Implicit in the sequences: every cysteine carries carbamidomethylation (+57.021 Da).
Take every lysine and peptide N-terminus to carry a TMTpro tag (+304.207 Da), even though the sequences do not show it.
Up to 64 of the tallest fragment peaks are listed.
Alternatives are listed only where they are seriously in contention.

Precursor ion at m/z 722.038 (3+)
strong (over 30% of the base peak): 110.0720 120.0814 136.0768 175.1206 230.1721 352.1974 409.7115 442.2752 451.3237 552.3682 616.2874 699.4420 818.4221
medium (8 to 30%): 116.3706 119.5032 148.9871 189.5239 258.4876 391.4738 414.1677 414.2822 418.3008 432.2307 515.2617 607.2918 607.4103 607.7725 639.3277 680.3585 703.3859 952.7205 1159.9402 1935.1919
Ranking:
1. HFNDPNSDAYFTK [0.99]
Modifications: only the fixed ones
Chemical formula: C86[13C]14H144N20[15N]4O29
Intensity explained: 66%
Cleavages seen: 8 of 12
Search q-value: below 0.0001
Source protein: PAN2-PAN3 deadenylation complex subunit Pan3 (Pan3, Q640Q5)
Protein positions: 582-594
Species: Mus musculus
Neutral mass: 2163.092 Da
Ions assigned: 818.4221 is b4 | 451.3237 is y1 | 409.7115 is b4^2+ | 442.2752 is b1 | 552.3682 is y2 | 699.4420 is y3 | 110.0720 is imm(H) | 120.0814 is imm(F) | 136.0768 is imm(Y) | 352.1974 is b3^2+ | 616.2874 is b8^2+ | 703.3859 is b3 | 607.2918 is b8-H2O^2+ | 607.7725 is b8-NH3^2+ | 515.2617 is b6^2+ | 414.2822 is a1

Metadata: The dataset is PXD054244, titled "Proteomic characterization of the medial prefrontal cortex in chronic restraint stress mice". Taxonomy: Mus musculus. Sample conditions: material: medial prefrontal cortex. The proteins were cleaved with trypsin. Acquisition instrument: Orbitrap Fusion Lumos.